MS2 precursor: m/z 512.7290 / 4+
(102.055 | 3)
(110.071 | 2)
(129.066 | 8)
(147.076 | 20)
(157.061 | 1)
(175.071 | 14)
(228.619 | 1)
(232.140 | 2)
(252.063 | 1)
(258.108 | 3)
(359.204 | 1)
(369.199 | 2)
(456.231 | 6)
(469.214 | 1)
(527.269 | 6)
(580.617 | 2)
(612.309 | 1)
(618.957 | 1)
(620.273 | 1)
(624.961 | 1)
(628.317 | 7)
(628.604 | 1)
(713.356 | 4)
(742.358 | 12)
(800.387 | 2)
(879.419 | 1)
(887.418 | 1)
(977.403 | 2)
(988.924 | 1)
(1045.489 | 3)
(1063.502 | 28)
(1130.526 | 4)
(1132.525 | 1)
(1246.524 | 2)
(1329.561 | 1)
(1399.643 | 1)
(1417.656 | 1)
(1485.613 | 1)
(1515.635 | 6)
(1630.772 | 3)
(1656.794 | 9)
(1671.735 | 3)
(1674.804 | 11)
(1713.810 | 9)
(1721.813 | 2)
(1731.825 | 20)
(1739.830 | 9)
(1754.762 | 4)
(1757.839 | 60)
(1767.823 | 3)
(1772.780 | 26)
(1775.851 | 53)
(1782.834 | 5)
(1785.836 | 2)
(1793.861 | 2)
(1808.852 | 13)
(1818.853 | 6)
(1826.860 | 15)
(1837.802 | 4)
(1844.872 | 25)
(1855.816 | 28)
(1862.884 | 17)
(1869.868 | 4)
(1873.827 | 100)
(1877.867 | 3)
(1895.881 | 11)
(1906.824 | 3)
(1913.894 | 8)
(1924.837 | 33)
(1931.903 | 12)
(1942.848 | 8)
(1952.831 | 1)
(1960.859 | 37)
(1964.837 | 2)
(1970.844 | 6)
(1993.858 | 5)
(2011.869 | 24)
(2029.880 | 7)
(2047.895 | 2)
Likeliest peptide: SSTTRPSTS(ph)PSHNTASHGR
How sure: leaning, 70%
Competing matches: SSTTRPS(ph)TSPSHNTASHGR [doubtful, 15%]
Precursor neutral mass: 2046.887 Da
Fragment ions (first sequence): 110.07 -> imm H; 147.08 -> a2; 157.06 -> b2-H2O; 175.07 -> b2; 228.62 -> y4++; 232.14 -> y2; 258.11 -> b3-H2O; 359.20 -> TTR internal; 369.20 -> y3; 456.23 -> y4; 469.21 -> y17++++; 527.27 -> y5; 612.31 -> b6-H2O; 628.32 -> y6; 742.36 -> y7; 800.39 -> b8-H2O; 879.42 -> y8; 887.42 -> b9-H3PO4; 1045.49 -> y10-H2O; 1063.50 -> y10; 1132.53 -> y11-H3PO4; 1417.66 -> y14-H3PO4; 1515.64 -> y14; 1671.74 -> y15; 1674.80 -> y16-H3PO4; 1754.76 -> y16-H2O; 1772.78 -> y16; 1775.85 -> y17-H3PO4; 1855.82 -> y17-H2O; 1862.88 -> y18-H3PO4; 1873.83 -> y17; 1942.85 -> y18-H2O; 1960.86 -> y18; 2047.90 -> parent

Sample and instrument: The sample was obtained from Exaiptasia diaphana. Experimental condition: material: whole anemones; extract: TiO2 phosphopeptide enrichment after high pH fractionation. Protein cleavage by trypsin. Fragments with a clear isotope pattern were recalculated as singly charged ions.